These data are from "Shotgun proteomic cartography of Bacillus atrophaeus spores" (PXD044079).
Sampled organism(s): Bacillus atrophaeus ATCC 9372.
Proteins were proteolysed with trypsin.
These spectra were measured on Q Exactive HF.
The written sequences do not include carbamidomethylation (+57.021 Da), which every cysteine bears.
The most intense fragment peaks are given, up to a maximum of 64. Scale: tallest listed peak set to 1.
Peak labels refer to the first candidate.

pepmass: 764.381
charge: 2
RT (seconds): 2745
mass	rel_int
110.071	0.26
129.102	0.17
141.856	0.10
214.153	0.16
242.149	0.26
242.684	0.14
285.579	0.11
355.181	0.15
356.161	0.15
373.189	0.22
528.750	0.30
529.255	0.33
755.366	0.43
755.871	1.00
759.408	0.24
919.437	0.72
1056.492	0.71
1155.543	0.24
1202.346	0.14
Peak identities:
  110.07 imm. H
  214.15 a_2+
  242.15 b_2+
  355.18 b_3-H2O+
  356.16 b_3-NH3+
  373.19 b_3+
  528.75 y_10++
  529.26 y_10++ isotope
  755.37 precursor-H2O++
  759.41 y_8+
  919.44 y_9+
  1056.49 y_10+
Ranking:
* QLMVHCANSAAGLR (90%)
Modifications: only the fixed ones; Monoisotopic mass: 1526.7446 Da; Explained intensity: 67%; Bonds covered: 5 of 13; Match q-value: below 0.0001; Protein match: Alanine racemase (BATR1942_21060, A0ABN3ZN09); Position in protein: 197-210; Species: Bacillus atrophaeus; Measured neutral mass: 1526.747 Da